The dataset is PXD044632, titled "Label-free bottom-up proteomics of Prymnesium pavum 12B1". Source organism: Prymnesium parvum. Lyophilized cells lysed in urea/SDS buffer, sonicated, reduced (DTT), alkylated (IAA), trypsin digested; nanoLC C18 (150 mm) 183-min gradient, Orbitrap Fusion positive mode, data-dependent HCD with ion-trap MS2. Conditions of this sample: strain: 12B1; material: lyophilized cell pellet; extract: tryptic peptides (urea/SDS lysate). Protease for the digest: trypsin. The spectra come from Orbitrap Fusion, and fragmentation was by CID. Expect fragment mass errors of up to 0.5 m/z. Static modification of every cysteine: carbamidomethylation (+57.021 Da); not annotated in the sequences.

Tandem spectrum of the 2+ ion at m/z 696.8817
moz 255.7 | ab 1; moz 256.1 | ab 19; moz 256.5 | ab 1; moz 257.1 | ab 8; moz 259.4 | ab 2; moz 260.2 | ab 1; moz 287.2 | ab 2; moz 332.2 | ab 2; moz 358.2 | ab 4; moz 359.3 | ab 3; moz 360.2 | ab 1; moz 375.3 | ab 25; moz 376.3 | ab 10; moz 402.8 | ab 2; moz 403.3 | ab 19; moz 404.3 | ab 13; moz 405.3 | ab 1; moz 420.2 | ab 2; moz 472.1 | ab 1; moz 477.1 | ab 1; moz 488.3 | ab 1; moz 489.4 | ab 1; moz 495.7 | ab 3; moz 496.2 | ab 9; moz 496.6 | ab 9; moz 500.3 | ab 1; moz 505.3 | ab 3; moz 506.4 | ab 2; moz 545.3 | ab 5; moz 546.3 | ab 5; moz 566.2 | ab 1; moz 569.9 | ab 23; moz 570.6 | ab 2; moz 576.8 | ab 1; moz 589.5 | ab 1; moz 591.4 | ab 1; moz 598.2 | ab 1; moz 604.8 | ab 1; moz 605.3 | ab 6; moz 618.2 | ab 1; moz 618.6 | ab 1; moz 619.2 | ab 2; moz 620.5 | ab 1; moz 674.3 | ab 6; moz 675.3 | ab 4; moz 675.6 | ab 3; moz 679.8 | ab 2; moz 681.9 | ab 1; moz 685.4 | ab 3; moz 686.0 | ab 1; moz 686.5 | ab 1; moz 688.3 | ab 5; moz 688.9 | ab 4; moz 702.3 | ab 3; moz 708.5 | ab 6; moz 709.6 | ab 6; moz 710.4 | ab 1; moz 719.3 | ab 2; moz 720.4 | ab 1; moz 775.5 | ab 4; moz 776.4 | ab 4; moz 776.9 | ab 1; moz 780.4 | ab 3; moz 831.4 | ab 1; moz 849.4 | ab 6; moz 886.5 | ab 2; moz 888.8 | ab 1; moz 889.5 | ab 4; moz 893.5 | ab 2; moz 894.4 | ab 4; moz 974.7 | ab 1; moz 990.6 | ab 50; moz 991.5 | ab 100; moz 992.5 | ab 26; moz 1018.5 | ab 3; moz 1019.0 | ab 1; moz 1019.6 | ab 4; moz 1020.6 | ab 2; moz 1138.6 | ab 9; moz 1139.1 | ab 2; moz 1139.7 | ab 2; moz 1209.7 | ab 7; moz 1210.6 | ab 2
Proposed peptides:
#1 ALAFPNAYGLTVR 99%
Modified residues: none
Calculated mass: 1391.7561 Da
Precursor mass error: -5.2 ppm
Bond coverage: 5 of 12
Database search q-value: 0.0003
Protein: Diaminopimelate decarboxylase (AB1Y20_009082, A0AB34K3T7)
Position in protein: 80-92
Observed mass: 1391.749 Da
Matched peaks: 375.3 (y3+); 545.3 (y5+); 708.5 (y6+); 990.6 (y9+); 496.2 (y9++); 256.1 (b3+); 403.3 (b4+); 685.4 (b7+); 1018.5 (b10+); 358.2 (y3-NH3+)